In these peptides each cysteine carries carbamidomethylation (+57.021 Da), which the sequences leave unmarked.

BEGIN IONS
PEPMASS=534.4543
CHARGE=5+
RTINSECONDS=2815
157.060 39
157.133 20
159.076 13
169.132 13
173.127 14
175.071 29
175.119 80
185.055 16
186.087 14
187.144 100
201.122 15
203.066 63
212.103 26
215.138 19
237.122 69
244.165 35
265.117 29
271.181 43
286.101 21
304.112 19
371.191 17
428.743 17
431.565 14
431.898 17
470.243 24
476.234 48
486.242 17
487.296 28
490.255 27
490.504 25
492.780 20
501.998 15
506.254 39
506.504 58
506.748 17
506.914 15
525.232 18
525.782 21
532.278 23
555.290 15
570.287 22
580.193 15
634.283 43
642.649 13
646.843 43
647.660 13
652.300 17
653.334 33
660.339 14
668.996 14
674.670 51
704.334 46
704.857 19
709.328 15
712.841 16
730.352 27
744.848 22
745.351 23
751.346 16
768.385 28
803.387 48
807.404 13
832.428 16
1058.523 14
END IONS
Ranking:
1) SDTIDDPNM(+15.99)KQDGGGHQVSEPLRR	probable, 90%
Modified residues: oxidation on M9
Precursor mass error: +1.7 ppm
Cleavages seen: 10 of 23
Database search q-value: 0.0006
Species: Ruegeria pomeroyi
Peak identities:
175.119 → y1
203.066 → b2
674.670 → y18^3+
271.181 → y4^2+
646.843 → y12^2+
175.071 → a2
768.385 → y14^2+
286.101 → b3-H2O
492.780 → y8^2+
304.112 → b3
431.898 → y12^3+ 13C
751.346 → y20^3+
185.055 → b2-H2O
832.428 → y15^2+
555.290 → y15^3+
431.565 → y12^3+

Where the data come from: Organisms in this study: Alteromonas macleodii and Ruegeria pomeroyi DSS-3. Sample details: strain: DSS-3; material: cells; medium: acetate. The protein sample was treated with trypsin for digestion. Measurements were performed with Orbitrap Fusion as the instrument.